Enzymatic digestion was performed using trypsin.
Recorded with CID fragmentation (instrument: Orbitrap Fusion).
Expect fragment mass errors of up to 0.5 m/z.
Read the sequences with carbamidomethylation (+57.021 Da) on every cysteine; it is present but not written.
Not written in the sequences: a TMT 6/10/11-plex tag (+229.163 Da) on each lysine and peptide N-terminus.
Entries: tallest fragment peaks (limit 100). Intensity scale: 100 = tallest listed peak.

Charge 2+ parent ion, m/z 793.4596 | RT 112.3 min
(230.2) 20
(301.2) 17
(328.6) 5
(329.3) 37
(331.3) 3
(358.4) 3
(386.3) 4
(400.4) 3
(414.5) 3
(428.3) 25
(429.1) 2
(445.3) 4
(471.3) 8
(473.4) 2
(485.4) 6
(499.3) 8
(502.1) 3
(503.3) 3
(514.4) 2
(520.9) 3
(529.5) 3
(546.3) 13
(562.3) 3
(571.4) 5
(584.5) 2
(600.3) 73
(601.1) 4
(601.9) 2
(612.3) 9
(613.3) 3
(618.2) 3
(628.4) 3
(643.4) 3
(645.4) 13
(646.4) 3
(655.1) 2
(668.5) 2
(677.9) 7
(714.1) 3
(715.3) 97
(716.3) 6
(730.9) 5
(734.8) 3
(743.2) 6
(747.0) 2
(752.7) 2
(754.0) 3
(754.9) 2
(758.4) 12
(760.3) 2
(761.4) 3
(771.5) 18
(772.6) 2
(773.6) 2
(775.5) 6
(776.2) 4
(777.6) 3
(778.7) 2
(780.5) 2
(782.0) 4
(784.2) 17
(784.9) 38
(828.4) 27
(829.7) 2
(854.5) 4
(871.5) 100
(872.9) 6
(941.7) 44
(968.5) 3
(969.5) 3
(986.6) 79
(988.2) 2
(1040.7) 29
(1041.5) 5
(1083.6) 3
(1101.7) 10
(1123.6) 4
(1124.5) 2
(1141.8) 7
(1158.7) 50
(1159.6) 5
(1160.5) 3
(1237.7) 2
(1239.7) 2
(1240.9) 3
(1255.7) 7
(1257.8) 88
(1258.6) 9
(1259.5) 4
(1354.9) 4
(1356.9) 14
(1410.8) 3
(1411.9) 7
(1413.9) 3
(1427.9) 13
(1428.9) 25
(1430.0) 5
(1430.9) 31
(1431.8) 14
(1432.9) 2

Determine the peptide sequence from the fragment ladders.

Precursor (2+) at m/z 793.4596: neutral mass 1584.905 Da.

The y series goes from the C-terminus, and its starting value is water plus a proton (19.018):
y 331.3: +312.3 = possibly R + R
y 445.3: +114.0 = N
y 546.3: +101.0 = T
y 645.4: +99.1 = V
y 758.4: +113.0 = L/I
y 871.5: +113.1 = L/I
y 986.6: +115.1 = D
y 1101.7: +115.1 = D
y 1158.7: +57.0 = G
y 1257.8: +99.1 = V
The last y ion falls 328.1 short of MH+, which corresponds to V with the terminal +229.16

Start at 1.007 (a proton) and follow the b series from the N-terminus:
b1 329.3: +328.3 = V with the terminal +229.16
b2 428.3: +99.0 = V
b3 485.4: +57.1 = G
b4 600.3: +114.9 = D
b5 715.3: +115.0 = D
b6 828.4: +113.1 = L/I
b7 941.7: +113.3 = L/I
b8 1040.7: +99.0 = V
b9 1141.8: +101.1 = T
b10 1255.7: +113.9 = N
b11 1354.9: +99.2 = V
b12 1411.9: +57.0 = G
Gap from the last b ion to MH+ - H2O: 156.0 = R

Peptide match VVGDDLLVTNVGR; calc. mass 1584.904 Da. The mass differences alone cannot distinguish L from I.

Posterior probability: 0.99
Annotation:
- 331.3: y3
- 445.3: y4
- 546.3: y5
- 645.4: y6
- 758.4: y7
- 871.5: y8
- 986.6: y9
- 1101.7: y10
- 1158.7: y11
- 1257.8: y12
- 329.3: b1
- 428.3: b2
- 485.4: b3
- 600.3: b4
- 715.3: b5
- 828.4: b6
- 941.7: b7
- 1040.7: b8
- 1141.8: b9
- 1255.7: b10
- 1354.9: b11
- 1411.9: b12
- 628.4: y6-NH3
- 854.5: y8-NH3
- 968.5: y9-H2O
- 1083.6: y10-H2O
- 1239.7: y12-H2O
- 1123.6: b9-H2O
- 1237.7: b10-H2O
- 301.2: a1
- 400.4: a2
- 784.9: parent-H2O++
- 429.1: b2 13C
- 601.1: b4 13C
- 646.4: y6 13C
- 716.3: b5 13C
- 1041.5: b8 13C
- 1124.5: b9-H2O 13C
- 1159.6: y11 13C
- 1258.6: y12 13C